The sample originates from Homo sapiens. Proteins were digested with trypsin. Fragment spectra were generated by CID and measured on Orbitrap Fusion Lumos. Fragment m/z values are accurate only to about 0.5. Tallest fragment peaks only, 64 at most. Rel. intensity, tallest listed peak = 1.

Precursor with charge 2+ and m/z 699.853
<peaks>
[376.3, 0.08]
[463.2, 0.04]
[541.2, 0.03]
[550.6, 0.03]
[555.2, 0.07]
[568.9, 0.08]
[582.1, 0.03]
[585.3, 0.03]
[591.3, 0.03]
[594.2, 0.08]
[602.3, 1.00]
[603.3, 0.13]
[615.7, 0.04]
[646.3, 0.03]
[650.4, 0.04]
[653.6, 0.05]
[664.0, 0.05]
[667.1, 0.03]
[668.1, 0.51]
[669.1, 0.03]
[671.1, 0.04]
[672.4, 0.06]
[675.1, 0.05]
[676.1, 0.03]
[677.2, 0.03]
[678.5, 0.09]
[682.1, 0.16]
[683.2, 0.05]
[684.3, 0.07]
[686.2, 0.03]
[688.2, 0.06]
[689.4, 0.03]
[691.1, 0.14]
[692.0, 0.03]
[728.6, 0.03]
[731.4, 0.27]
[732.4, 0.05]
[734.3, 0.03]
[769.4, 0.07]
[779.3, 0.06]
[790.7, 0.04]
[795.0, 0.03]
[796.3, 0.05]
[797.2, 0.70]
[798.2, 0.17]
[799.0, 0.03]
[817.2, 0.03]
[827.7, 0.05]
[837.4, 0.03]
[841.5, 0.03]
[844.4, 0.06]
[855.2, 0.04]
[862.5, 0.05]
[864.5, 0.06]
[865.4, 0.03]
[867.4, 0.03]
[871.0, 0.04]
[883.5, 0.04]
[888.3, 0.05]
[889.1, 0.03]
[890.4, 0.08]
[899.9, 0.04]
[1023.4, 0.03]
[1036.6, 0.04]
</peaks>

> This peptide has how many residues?
Residues: 9.

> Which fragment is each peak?
y1 at 376.3; b4 at 555.2; y3-NH3 at 585.3; y3 at 602.3; y3 iso1 at 603.3; b5 at 668.1; b5 iso1 at 669.1; precursor-H2O++ at 691.1; y4 at 731.4; y4 iso1 at 732.4; b6-H2O at 779.3; b6 at 797.2; b6 iso1 at 798.2; y5 at 844.4; b8 at 1023.4

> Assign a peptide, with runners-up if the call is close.
- DFYELEPEK(+229.16) (confident, 98%)

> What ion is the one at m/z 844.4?
mz=844.4; ion=y5; description=the last 5 residues (LEPEK), charge 1+

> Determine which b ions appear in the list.
b4, b5, b6 and b8.

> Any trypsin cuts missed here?
No.